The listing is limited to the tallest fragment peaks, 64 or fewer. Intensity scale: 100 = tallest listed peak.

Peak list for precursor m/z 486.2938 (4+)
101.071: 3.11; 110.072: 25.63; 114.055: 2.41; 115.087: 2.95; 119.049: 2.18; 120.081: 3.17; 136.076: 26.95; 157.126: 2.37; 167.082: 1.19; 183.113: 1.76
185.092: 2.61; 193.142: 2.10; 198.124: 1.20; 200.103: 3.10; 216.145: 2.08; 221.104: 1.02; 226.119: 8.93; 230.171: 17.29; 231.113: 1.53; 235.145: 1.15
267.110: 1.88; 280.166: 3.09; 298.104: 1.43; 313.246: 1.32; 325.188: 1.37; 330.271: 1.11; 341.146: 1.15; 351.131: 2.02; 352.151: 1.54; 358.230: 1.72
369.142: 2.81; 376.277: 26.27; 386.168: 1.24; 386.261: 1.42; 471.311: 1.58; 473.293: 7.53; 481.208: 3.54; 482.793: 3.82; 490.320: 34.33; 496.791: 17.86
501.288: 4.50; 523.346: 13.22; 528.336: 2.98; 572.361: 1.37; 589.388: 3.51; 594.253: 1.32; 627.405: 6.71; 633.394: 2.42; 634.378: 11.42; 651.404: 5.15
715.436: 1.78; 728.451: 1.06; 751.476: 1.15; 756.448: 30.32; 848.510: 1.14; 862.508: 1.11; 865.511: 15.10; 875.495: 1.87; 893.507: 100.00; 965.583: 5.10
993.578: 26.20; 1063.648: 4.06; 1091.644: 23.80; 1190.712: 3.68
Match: [TMT6plex]-QIGVEHVVVYVNK[TMT6plex], near certain
Mods: a TMT 6/10/11-plex tag on the N-terminus and a TMT 6/10/11-plex tag on K13
Molecular formula: C84[13C]8H150N20[15N]2O23
Calculated mass: 1941.1453 Da
Precursor error: +0.4 ppm
Bonds covered: 12 of 12
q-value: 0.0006
From protein: Elongation factor Tu, mitochondrial (TUFM, P49411)
Protein positions: 173-185
Organism: Homo sapiens
Residues the ladder does not order: none
Ion assignments:
imm(Q)	101.071
imm(H)	110.072
imm(Y)	136.076
intact tag	230.171
int. EH	267.110
b1	358.230
y1	376.277
b2	471.311
y2-NH3	473.293
y2	490.320
b7^2+	496.791
b3	528.336
y3-NH3	572.361
y3	589.388
b4	627.405
a5	728.451
b5	756.448
a6	865.511
b6-H2O	875.495
b6	893.507
a8	1063.648
b8	1091.644
b9	1190.712

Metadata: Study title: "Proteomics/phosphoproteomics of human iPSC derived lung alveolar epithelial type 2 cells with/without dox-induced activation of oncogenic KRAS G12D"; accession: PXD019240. This one is from Homo sapiens. Conditions of this sample: strain: iPSC line with NKX2-1 GFP and SFTPC tdTomato reporters; material: iPSC-derived alveolar epithelial type 2 cells; genotype: doxycycline-inducible KRAS G12D in AAVS1; extract: whole proteome; tmt mix: doxycycline vs vehicle. Peptides were generated by digestion with trypsin. The instrument used was Q Exactive HF-X. Fragments with a clear isotope pattern were recalculated as singly charged ions.